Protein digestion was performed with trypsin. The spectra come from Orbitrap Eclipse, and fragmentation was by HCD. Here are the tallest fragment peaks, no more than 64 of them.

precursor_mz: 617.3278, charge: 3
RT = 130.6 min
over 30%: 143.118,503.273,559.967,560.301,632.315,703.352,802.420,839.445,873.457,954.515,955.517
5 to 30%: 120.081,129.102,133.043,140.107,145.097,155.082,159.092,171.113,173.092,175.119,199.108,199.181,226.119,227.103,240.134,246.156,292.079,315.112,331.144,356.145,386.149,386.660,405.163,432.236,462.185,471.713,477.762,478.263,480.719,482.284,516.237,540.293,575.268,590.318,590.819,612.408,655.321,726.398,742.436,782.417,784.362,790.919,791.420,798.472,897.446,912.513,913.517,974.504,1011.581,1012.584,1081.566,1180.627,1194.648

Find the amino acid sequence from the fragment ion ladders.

Given a precursor m/z of 617.3278 and a charge of 3+, the neutral mass equals 1848.962 Da.

y fragments, read from the C-terminus, starting with one water and one proton (19.018):
y1 175.119: +156.101 = R
y2 246.156: +71.037 = A
y4 540.293: +294.137 = a mass that would fit F + F
y5 655.321: +115.028 = D
y6 784.362: +129.041 = E
y7 897.446: +113.084 = L/I
y? 1081.566: +184.120 = a mass that would fit A + L/I
y? 1194.648: +113.082 = L/I
From the last y ion up to MH+: 655.32 = a gap that this step does not resolve

So far the sequence reads [gap 655.32]L[gap 184.120]LED[gap 294.137]AR, with masses in place of the unread parts. Mass does not tell L from I, so L stands for either.

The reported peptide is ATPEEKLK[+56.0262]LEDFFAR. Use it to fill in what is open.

655.32 = ATPEEK (calculated 655.318)
184.120 = K[+56.0262] (calculated 184.121)
294.137 = FF (calculated 294.137)
The peptide's calculated mass is 1848.962 Da.

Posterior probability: 90%
Annotation:
* 560.301 = y13+++ isotope
* 559.967 = y13+++
* 839.445 = y13++
* 175.119 = y1
* 897.446 = y7
* 784.362 = y6
* 145.097 = a2
* 173.092 = b2
* 655.321 = y5
* 1081.566 = y8
* 540.293 = y4
* 155.082 = b2-H2O
* 726.398 = y11++
* 791.420 = y12++ isotope
* 1194.648 = y9
* 120.081 = imm(F)
* 246.156 = y2
* 790.919 = y12++
* 356.145 = PEE internal